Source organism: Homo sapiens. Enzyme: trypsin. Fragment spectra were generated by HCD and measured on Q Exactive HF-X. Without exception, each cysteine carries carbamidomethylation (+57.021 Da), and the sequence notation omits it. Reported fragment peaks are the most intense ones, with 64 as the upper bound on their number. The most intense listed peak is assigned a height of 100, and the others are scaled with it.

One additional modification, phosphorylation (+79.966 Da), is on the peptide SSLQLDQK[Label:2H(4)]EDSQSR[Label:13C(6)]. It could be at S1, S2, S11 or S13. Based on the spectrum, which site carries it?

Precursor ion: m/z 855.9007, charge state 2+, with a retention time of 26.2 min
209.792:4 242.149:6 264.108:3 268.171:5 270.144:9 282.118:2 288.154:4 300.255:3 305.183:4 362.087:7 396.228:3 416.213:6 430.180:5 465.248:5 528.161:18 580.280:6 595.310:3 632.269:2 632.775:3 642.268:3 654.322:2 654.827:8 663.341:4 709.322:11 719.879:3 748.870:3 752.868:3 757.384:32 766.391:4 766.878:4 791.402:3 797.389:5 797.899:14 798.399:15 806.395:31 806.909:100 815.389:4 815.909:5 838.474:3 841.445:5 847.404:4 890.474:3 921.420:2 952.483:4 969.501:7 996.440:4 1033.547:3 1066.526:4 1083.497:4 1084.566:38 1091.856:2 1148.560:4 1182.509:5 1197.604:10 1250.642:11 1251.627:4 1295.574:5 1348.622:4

Agreement with y2 at 268.171 and y3 at 396.228 is found for S11 but not for S13. Placement on S11 fits b4 at 416.213, y9 at 1182.509 and y10 at 1295.574; placement on S2 does not. ion(s): b4 at 416.213, y9 at 1182.509 and y10 at 1295.574 | fits: S11 | does not fit: S1. The site of modification is S11; the peptide is SSLQLDQK[Label:2H(4)]EDS[Phospho]QSR[Label:13C(6)].

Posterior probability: 0.98
Fragment annotation: 242.149 = LQ internal, 268.171 = y2, 270.144 = b3-H2O, 288.154 = b3, 396.228 = y3, 416.213 = b4, 465.248 = y4-H3PO4, 580.280 = y5-H3PO4, 663.341 = y11-H3PO4 2+, 709.322 = y6-H3PO4, 719.879 = y12-H3PO4 2+, 806.909 = precursor-H3PO4 2+, 841.445 = y7-H3PO4, 921.420 = y7-H2O, 969.501 = y8-H3PO4, 1033.547 = b9, 1148.560 = b10, 1182.509 = y9, 1197.604 = y10-H3PO4, 1295.574 = y10